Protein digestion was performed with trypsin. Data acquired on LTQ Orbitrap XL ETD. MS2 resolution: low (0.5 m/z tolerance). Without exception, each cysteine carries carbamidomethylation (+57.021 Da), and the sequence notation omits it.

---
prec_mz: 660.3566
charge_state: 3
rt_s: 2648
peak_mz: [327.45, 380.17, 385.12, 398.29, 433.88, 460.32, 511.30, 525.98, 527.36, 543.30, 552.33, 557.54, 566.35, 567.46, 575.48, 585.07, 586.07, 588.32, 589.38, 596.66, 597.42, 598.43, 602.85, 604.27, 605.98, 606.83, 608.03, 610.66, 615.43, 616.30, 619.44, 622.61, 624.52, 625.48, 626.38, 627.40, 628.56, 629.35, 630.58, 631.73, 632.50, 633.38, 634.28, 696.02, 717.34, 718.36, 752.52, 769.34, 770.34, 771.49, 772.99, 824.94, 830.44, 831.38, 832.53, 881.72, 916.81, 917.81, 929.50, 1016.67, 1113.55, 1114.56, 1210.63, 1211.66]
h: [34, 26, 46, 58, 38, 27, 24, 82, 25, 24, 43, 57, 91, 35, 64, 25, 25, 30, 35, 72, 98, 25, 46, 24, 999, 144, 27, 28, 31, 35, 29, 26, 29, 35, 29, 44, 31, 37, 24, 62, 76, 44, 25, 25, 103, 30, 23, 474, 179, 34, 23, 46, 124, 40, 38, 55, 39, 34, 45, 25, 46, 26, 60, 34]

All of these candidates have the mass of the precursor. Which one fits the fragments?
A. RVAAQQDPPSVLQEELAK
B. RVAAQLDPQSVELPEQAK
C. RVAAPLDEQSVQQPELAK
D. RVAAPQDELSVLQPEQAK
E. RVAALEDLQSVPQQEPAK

Option: A; peptide: RVAAQQDPPSVLQEELAK. Count the b and y ions that match: 22 for A, 6 for B, 9 for C, 6 for D and 6 for E.

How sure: almost certain, 99%
Fragment annotation: y4 = 460.32, y5 = 589.38, y6 = 717.34, y7 = 830.44, y8 = 929.50, y9 = 1016.67, y10 = 1113.55, y11 = 1210.63, y11^2 = 605.98, b4 = 398.29, b7 = 769.34, b10^2 = 525.98, b13^2 = 696.02, b15^2 = 824.94, b4-H2O = 380.17, b11-H2O^2 = 566.35, b7+i = 770.34, y7+i = 831.38, y10+i = 1114.56, y11+i = 1211.66